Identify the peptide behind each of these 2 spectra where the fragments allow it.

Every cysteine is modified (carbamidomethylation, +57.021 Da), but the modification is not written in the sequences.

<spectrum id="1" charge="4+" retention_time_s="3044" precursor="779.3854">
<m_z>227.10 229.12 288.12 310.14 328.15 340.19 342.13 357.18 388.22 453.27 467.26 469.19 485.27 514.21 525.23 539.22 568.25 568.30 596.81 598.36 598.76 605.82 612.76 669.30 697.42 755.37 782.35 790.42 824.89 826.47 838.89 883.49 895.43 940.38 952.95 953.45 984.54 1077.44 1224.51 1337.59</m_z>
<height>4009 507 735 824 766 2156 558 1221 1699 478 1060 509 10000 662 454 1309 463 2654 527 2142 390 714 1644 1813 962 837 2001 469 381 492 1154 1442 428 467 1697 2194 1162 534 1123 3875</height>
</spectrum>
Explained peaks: no ion series assigned
Rank 1: unidentified

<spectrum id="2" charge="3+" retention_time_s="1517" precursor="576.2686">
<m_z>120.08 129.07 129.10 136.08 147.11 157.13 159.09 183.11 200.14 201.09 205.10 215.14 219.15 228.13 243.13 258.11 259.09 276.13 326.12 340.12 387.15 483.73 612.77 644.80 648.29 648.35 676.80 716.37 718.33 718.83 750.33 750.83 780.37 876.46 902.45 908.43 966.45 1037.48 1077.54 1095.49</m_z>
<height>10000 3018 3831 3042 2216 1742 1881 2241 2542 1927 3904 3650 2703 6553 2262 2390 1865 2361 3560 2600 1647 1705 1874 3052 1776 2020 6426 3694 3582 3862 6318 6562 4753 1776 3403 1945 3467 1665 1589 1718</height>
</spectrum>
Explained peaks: {"147.11": "y1 +K", "780.37": "y6", "966.45": "y7 +W", "483.73": "y7++", "1095.49": "y8 +Q(+0.98)", "612.77": "y9++ +E", "648.29": "y10++ +A", "676.80": "y11++ +G", "750.33": "y12++ +F", "129.07": "b2 +AG", "228.13": "b3 +V", "129.10": "y1-H2O", "716.37": "y6-CH4SO", "902.45": "y7-CH4SO", "644.80": "y11-CH4SO++", "718.33": "y12-CH4SO++", "200.14": "a3", "201.09": "AE internal", "205.10": "FG internal", "258.11": "GAE internal", "259.09": "EQ(+0.98) internal", "276.13": "FGA internal", "387.15": "GAEQ(+0.98) internal", "120.08": "F immonium", "159.09": "W immonium", "718.83": "y12-CH4SO++ isotope", "750.83": "y12++ isotope"}
Rank 1: AGVFGAEQ(+0.98)WSENM(+15.99)RK (99%)

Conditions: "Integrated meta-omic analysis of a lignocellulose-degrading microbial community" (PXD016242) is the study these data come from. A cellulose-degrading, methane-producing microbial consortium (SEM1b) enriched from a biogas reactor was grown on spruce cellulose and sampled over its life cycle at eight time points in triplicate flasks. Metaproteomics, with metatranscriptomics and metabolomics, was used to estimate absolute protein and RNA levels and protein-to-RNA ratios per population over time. The sample: organism: SEM1b microbial consortium (Ruminiclostridium thermocellum, Coprothermobacter proteolyticus, Methanothermobacter thermautotrophicus and others); material: cells from culture; medium: spruce cellulose medium; time: 23 h. Proteolysis was carried out with trypsin. Instrument used: Q Exactive. Fragmentation used: HCD.